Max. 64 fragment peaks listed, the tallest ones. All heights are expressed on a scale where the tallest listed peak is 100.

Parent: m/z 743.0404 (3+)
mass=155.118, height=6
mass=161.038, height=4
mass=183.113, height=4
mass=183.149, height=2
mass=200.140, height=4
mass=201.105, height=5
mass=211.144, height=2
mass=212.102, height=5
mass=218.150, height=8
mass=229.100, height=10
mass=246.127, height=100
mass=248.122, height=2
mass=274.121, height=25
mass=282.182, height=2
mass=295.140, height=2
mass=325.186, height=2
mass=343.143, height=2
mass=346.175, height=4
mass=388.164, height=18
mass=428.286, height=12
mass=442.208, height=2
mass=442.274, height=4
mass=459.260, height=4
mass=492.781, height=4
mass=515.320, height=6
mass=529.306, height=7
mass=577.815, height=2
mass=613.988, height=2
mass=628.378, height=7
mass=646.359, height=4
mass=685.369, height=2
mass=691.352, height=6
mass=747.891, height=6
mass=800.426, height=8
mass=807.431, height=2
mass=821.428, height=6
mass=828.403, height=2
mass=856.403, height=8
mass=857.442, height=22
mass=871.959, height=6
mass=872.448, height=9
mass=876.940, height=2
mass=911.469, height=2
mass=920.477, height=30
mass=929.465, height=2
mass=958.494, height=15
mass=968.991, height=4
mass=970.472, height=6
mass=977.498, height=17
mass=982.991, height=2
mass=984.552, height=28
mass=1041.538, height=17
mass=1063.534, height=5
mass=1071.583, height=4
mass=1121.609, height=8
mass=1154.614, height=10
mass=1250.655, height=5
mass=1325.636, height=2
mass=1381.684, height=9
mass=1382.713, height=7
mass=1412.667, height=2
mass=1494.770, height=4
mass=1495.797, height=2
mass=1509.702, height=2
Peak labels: 218.150 [y2 +AK], 428.286 [y4 +PL], 515.320 [y5 +S], 646.359 [y6 +M], 984.552 [y9 +PQI], 492.781 [y9++], 1121.609 [y10 +H], 1250.655 [y11 +E], 1381.684 [y12 +M], 691.352 [y12++], 1494.770 [y13 +I], 747.891 [y13++], 821.428 [y14++ +F], 871.959 [y15++ +T], 920.477 [y16++ +P], 613.988 [y16+++], 977.498 [y17++ +N], 274.121 [b2 +C[Carbamidomethyl]I], 388.164 [b3 +N], 200.140 [y2-H2O], 911.469 [y16-H2O++], 968.991 [y17-NH3++], 828.403 [b7-H2O], 246.127 [a2], 183.149 [internal-PL-CO], 211.144 [internal-PL], 212.102 [internal-NP], 282.182 [internal-PLA], 325.186 [internal-INP], 346.175 [internal-PTF], 459.260 [internal-PTFI]
Match: C[Carbamidomethyl]INPTFIMEHPQIMSPLAK
Est. probability: 99%
Modifications: carbamidomethylation on C1
Molecular formula: C99H159N25O27S3
Precursor error: -0.3 ppm
Share of listed intensity explained: 65%
Backbone bonds with an ion: 13 of 18
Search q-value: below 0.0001
Protein: Lysine--tRNA ligase (NEZAVI_LOCUS6027, A0A9P0H5M2)
Position in protein: 458-476
Observed mass: 2226.099 Da
Residues the ladder does not order: C1-I2, P11-I13, P16-L17, A18-K19

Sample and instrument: Species: Nezara viridula. Recorded for this sample: material: salivary glands; sex and stage: mature female; extract: soluble protein extract, trypsin digest. Protease used: trypsin. Instrument used: Q Exactive Plus.